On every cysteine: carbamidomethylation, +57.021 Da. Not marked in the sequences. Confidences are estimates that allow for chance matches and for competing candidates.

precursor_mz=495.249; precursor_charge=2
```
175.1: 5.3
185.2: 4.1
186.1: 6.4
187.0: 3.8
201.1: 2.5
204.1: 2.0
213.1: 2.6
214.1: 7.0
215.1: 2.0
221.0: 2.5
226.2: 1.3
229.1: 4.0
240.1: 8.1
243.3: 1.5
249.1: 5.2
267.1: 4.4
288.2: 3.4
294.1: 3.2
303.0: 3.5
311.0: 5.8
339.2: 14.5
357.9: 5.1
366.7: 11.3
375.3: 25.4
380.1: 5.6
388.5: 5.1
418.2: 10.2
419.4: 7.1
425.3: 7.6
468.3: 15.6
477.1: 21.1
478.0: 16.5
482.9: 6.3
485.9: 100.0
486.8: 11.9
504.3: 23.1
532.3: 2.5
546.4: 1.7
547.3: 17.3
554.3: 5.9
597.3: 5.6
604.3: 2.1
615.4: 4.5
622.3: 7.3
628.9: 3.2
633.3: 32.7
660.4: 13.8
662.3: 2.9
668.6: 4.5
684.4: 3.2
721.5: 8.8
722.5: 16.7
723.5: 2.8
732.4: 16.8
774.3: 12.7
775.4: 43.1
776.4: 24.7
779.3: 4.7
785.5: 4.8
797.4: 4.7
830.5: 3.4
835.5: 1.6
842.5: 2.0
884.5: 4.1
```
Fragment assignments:
y1: 175.1
y2: 288.2
y3: 375.3
y4: 504.3
y5: 633.3
y6: 732.4
y6++: 366.7
y7-H2O: 842.5
b2-H2O: 240.1
b3-H2O: 339.2
b4-H2O: 468.3
b5-H2O: 597.3
b6-H2O: 684.4
b7-H2O: 797.4
precursor-H2O++: 485.9
Sequences that fit: {"EQVEESIR": 0.99}
Calculated mass: 988.4825 Da | Share of listed intensity explained: 44% | Bond coverage: 6 of 7 | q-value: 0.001 | Protein: Pyrroline-5-carboxylate reductase (proC, Q99TZ0) | Position in protein: 197-204 | Organism: Staphylococcus aureus

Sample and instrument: Species: Staphylococcus aureus subsp. aureus str. Newman. Experimental condition: strain: Newman; material: cells; medium: chemically defined medium without methionine; treatment: methionine addition after methionine deprivation; dose: 10 mM methionine. Protease: trypsin. Low-resolution MS/MS; allow 0.5 m/z on fragment masses.